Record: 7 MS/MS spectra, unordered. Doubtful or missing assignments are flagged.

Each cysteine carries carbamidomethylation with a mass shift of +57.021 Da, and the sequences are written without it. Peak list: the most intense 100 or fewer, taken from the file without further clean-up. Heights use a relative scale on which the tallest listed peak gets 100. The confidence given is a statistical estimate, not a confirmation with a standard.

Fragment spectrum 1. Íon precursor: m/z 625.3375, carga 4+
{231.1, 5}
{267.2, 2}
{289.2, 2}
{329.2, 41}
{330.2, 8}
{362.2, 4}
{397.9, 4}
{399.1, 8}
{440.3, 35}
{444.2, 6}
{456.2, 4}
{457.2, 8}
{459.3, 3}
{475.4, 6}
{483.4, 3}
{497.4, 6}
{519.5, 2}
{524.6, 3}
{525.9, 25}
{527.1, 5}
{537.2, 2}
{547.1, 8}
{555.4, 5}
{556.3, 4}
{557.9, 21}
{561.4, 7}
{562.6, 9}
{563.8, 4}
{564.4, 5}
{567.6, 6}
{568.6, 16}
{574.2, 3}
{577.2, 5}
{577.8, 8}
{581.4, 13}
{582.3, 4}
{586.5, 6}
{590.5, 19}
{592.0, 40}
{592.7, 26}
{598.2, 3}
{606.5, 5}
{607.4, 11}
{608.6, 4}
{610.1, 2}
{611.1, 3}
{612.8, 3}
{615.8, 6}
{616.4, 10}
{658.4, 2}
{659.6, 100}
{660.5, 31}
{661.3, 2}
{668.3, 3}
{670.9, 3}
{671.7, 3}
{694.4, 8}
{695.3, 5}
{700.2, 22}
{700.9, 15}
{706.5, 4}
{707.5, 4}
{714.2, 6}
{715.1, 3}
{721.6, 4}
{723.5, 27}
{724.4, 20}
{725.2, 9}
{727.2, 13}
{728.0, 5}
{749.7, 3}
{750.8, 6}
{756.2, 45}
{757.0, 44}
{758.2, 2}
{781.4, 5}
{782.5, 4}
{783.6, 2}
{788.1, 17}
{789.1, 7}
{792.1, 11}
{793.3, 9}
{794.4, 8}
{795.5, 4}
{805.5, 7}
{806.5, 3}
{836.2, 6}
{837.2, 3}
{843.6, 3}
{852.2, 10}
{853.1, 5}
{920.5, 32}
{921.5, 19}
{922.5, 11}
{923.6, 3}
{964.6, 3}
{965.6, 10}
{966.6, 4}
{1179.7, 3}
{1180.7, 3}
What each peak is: b(2) (231.1), b(4) (399.1), y(14)(3+) (440.3), y(12)(2+) (561.4), y(17)(3+) (568.6), b(11)(2+) (590.5), y(18)(3+) (592.0), b(6)-NH3 (607.4), y(14)(2+) (659.6), y(21)(3+) (700.2), y(23)(3+) (756.2), y(16)(2+) (788.1), y(17)(2+) (852.2), b(11) (1179.7), b(11)+i (1180.7)
Candidate: TEPAPQVAQQEPVAPSRPAAVAPGK at M+2
Confidence in the match: probable

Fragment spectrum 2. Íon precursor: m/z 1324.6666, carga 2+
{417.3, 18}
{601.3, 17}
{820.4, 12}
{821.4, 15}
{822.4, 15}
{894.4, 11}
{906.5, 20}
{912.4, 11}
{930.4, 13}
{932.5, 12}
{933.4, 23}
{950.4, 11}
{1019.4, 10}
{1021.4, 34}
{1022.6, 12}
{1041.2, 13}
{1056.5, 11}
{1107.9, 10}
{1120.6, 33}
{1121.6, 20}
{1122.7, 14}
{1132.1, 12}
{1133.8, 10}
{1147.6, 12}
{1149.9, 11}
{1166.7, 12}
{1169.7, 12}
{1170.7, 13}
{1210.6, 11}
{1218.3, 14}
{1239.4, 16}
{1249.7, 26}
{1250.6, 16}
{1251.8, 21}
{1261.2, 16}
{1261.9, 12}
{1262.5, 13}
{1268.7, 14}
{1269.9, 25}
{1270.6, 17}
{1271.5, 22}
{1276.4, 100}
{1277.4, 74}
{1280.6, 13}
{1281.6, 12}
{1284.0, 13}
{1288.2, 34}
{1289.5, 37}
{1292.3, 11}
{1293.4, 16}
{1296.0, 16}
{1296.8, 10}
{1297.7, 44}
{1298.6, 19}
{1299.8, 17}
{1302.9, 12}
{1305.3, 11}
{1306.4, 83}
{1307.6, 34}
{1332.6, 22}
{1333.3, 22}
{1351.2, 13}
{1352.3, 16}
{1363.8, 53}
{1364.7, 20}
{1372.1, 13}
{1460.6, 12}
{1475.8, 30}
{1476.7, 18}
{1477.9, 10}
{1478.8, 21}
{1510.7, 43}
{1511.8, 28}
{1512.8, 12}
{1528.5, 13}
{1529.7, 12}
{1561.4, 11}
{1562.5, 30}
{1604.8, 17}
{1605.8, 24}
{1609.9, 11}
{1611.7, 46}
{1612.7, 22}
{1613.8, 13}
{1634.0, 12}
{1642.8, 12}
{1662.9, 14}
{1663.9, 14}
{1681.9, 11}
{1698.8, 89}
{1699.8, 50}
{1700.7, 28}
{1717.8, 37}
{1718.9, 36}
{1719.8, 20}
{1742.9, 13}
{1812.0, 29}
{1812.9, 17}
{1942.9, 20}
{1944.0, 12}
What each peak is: b(8)-H2O (912.4), b(8) (930.4), b(11) (1332.6), y(14) (1475.8), y(14)+i (1476.7), y(15) (1604.8), y(16) (1717.8), y(16)+i (1718.9)
Candidate: ETCEPVTIIECPPMVVVGAVGYVK at M+1
Confidence in the match: outside chance
Other possibilities: TLSDEDLADLLLSAAQCREASLTR [outside chance]

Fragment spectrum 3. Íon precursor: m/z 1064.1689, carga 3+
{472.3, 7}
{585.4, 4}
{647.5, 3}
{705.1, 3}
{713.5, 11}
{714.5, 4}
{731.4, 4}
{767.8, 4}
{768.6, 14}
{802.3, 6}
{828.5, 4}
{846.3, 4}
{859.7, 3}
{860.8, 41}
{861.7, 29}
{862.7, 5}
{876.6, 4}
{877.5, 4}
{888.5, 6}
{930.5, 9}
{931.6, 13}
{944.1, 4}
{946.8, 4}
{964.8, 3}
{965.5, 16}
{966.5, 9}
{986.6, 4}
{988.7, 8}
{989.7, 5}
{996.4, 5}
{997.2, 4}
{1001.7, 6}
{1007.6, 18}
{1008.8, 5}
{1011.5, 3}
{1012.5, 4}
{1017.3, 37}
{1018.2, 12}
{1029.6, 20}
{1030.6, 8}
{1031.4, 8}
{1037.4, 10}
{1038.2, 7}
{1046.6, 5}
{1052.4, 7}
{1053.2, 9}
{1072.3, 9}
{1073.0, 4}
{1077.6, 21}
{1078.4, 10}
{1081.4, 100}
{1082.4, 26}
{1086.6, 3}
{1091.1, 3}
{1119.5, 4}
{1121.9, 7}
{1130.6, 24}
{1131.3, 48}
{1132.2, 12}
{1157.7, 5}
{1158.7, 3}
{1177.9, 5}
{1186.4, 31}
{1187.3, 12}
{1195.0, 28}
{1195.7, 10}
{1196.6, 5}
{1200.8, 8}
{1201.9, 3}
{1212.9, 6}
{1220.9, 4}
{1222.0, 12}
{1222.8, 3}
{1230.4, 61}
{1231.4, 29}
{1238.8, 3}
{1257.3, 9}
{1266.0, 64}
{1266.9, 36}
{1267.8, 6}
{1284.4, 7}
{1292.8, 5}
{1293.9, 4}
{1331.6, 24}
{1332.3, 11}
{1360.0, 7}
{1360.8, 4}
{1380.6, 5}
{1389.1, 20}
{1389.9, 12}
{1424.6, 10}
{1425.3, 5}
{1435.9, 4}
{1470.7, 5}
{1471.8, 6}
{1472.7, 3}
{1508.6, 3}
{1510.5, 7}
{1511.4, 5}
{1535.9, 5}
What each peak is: y(4) (472.3), y(5) (585.4), y(6) (713.5), y(6)+i (714.5), b(8) (731.4), b(9) (802.3), y(7) (828.5), b(10) (930.5), y(16)(2+) (931.6), y(8) (965.5), y(8)+i (966.5), y(29)(3+) (1007.6), b(11)-H2O (1011.5), b(11)-NH3 (1012.5), y(18)(2+) (1017.3), b(11) (1029.6), b(11)+i (1030.6), y(19)(2+) (1053.2), y(20)(2+) (1081.4), b(12) (1086.6), y(21)(2+) (1131.3), y(22)(2+) (1195.0), y(23)(2+) or b(25)-H2O(2+) (1230.4), y(24)-H2O(2+) (1257.3), y(24)(2+) (1266.0), y(11) (1292.8), y(11)+i (1293.9), y(25)(2+) (1331.6), y(26)(2+) (1389.1), y(27)(2+) (1424.6)
Candidate: VAGDADMAAQVGAGN(+0.98)SGYFDLVDHDKLPAER
Confidence in the match: favoured
Other possibilities: VAGDADMAAQVGAGNSGYFDLVDHDKLPAER at M+1 [outside chance]

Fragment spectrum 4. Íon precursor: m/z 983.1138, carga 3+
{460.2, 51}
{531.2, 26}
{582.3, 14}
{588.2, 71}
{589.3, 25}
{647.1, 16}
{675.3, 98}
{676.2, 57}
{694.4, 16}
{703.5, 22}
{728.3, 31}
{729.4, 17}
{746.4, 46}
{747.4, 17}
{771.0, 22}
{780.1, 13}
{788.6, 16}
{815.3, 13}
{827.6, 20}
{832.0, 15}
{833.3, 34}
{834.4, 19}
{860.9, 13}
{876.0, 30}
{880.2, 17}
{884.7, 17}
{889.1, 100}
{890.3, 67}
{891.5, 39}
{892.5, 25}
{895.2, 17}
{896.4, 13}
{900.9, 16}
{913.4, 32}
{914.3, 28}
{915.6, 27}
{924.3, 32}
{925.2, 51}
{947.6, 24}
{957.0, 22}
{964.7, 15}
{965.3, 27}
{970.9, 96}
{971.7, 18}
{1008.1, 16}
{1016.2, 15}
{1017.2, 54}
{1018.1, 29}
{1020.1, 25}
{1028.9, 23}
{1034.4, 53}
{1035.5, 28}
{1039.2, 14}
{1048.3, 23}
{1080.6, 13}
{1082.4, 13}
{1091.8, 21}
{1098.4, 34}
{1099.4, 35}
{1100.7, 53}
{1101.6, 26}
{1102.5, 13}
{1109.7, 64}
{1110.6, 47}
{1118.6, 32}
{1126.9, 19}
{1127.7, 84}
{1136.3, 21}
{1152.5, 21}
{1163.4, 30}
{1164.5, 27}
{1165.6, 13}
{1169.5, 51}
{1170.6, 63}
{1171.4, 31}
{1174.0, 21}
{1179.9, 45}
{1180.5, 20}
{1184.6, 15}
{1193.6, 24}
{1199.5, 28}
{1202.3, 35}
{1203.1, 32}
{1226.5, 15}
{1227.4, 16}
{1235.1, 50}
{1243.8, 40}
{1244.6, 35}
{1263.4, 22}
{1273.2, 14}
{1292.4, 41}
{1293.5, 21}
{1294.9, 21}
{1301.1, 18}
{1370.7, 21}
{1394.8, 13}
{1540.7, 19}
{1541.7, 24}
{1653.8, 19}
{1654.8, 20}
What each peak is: y(6) (460.2), y(7) (531.2), y(15)(2+) or b(6)-H2O (582.3), y(8) (588.2), y(8)+i (589.3), y(9) (675.3), y(9)+i (676.2), y(17)(2+) (703.5), b(7) (728.3), b(7)+i (729.4), y(10) (746.4), y(10)+i (747.4), b(17)(2+) (771.0), y(19)(2+) (788.6), y(11)-H2O (815.3), b(18)(2+) (827.6), y(20)(2+) (832.0), y(11) (833.3), y(11)+i (834.4), y(21)(2+) (860.9), y(22)(2+) (889.1), b(9) (913.4), y(23)(2+) (924.3), b(20)-H2O(2+) (947.6), y(25)(2+) (1017.2), b(22)(2+) (1028.9), y(14) (1034.4), y(14)+i (1035.5), b(11) (1098.4), b(24)(2+) (1100.7), y(27)(2+) (1109.7), y(15) (1163.4), y(15)+i (1164.5), b(12) (1169.5), b(26)-H2O(2+) (1170.6), y(28)(2+) (1174.0), b(26)(2+) (1179.9), y(29)(2+) (1202.3), b(13) (1226.5), b(28)(2+) (1243.8), y(16) (1292.4), y(16)+i (1293.5), y(31)(2+) (1294.9), b(15) (1370.7), b(17) (1540.7), b(18) (1653.8), b(18)+i (1654.8)
Candidate: VEEGQGQGQGQAGGSGLLEEGSGSASGAGGGGGR at M+2
Confidence in the match: probable

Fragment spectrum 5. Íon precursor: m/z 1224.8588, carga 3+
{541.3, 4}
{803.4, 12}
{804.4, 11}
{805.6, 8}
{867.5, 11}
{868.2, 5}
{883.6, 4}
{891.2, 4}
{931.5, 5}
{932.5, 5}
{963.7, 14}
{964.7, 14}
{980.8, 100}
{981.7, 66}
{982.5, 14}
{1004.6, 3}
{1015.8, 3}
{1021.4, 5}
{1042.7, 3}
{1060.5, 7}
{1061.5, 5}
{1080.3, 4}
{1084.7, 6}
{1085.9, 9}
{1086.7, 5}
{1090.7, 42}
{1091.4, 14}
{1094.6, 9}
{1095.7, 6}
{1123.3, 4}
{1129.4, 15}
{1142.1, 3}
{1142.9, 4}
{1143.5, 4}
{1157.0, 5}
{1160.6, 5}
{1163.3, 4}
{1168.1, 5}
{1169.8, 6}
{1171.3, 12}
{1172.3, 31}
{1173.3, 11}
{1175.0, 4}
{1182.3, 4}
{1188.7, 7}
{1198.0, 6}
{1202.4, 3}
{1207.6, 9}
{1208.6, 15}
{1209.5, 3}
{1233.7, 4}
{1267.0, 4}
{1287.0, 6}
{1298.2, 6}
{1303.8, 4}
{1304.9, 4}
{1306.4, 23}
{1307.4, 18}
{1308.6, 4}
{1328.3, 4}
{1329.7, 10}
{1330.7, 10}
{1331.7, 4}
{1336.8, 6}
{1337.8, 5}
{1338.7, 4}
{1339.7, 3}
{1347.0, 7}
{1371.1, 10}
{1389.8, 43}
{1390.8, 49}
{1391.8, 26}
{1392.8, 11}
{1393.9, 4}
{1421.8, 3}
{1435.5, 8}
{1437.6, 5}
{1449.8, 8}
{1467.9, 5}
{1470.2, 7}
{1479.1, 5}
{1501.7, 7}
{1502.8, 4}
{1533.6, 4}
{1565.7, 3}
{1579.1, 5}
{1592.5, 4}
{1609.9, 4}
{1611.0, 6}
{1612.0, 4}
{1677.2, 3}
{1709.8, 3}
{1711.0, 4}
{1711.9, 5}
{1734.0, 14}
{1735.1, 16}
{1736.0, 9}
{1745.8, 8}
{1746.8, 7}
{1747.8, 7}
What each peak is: y(8) (803.4), y(9) (931.5), b(9) (932.5), y(17)(2+) (963.7), b(10) (1060.5), b(10)+i (1061.5), y(19)(2+) (1085.9), y(10) (1094.6), y(10)+i (1095.7), a(11) (1129.4), b(22)(2+) (1168.1), y(21)(2+) (1171.3), y(11) (1207.6), y(24)(2+) (1306.4), b(13) (1329.7), b(13)+i (1330.7), y(13) (1449.8), b(15) (1501.7), b(15)+i (1502.8), y(33)-H2O(2+) or b(32)(2+) (1734.0), b(17) (1745.8), b(17)+i (1746.8)
Candidate: WTDGPCGGTKPGDGDEDGCVCIELYKPVCGADGK at M+2
Confidence in the match: secure

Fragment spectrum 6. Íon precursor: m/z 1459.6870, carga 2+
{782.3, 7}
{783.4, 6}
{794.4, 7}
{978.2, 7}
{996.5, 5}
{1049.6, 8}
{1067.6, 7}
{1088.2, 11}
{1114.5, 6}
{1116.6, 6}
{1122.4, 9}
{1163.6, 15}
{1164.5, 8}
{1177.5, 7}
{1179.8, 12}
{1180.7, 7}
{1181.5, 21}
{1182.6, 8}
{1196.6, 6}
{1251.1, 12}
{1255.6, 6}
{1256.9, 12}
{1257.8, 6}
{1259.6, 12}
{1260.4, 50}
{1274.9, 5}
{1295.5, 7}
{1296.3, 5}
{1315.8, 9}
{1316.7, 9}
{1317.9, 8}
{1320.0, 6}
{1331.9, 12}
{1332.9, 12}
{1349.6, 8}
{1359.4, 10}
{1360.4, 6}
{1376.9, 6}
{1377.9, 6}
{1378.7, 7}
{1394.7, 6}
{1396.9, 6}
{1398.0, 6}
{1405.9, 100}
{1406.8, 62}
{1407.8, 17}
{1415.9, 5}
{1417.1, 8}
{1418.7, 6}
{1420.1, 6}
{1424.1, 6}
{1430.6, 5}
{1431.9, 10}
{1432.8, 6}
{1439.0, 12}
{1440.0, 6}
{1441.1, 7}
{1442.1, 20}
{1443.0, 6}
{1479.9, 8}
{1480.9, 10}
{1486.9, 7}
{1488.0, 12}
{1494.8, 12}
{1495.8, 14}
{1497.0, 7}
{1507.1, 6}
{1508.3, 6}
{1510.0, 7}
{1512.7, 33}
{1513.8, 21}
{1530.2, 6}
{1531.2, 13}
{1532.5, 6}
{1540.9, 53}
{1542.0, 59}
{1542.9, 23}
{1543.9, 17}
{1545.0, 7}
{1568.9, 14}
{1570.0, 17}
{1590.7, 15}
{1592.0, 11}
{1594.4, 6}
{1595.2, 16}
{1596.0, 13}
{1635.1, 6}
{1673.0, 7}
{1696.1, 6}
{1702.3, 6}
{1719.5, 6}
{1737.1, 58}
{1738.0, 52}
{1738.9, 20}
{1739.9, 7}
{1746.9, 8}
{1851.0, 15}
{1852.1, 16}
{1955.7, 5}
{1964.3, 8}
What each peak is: b(8) (794.4), b(10)-H2O (1049.6), b(10) (1067.6), y(19)-H2O(2+) or y(9) (1122.4), b(11)-H2O (1163.6), y(10) (1179.8), y(10)+i (1180.7), b(11) (1181.5), b(11)+i (1182.6), b(24)(2+) (1315.8), b(13) (1349.6), y(24)(2+) (1359.4), y(12) (1405.9), y(12)+i (1406.8), b(14)-H2O (1494.8), b(14)-NH3 (1495.8), b(14) (1512.7), b(14)+i (1513.8), y(13) (1568.9), y(15) (1737.1), y(15)+i (1738.0), y(16) (1851.0), y(16)+i (1852.1), y(17) (1964.3)
Candidate: EAGAAPCHCLNPAYPEGEYLTNLTLR at M+1
Confidence in the match: secure

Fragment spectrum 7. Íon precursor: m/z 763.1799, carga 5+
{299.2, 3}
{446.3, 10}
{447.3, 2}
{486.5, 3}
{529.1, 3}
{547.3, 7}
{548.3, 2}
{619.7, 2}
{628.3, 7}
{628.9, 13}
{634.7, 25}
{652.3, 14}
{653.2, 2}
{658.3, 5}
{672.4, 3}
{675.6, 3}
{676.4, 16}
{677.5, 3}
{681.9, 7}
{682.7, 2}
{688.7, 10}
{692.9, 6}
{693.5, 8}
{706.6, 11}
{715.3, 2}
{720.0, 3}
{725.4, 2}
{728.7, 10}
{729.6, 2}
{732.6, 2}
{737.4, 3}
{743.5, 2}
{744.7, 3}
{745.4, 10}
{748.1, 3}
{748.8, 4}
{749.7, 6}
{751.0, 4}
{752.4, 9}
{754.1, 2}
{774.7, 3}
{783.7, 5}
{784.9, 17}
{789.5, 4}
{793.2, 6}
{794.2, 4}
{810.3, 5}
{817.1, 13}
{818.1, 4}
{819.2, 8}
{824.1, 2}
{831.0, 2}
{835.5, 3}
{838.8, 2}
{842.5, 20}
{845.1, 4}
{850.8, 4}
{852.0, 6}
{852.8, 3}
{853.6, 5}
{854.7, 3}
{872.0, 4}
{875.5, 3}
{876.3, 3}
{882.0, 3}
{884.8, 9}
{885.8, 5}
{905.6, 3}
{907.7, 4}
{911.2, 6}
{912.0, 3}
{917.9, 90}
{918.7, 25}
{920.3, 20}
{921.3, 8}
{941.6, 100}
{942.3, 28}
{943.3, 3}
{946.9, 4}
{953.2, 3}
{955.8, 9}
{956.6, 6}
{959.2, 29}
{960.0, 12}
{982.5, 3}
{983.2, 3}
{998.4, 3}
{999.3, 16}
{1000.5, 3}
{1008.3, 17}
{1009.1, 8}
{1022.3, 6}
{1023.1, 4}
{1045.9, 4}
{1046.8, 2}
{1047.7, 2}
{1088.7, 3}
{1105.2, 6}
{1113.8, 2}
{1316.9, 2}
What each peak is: y(4) (446.3), y(4)+i (447.3), y(5) (547.3), y(5)+i (548.3), b(18)(3+) (634.7), y(6) (676.4), y(6)+i (677.5), b(14)(2+) (728.7), y(7) (789.5), y(15)(2+) (819.2), y(16)(2+) (884.8), b(18)-H2O(2+) or b(18)-NH3(2+) (942.3), y(18)(2+) (955.8), b(28)(3+) (959.2), y(19)(2+) (999.3), b(29)(3+) (1008.3)
Candidate: HLVIPHLGASTEEAEDNSAAMAADTVKDFLETGTIR at M+2
Confidence in the match: probable

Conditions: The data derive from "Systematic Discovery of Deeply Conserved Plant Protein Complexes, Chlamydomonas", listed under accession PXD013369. The sample under study is from Chlamydomonas reinhardtii. Proteins were subjected to digestion with trypsin. Fragment tolerance: 0.5 m/z.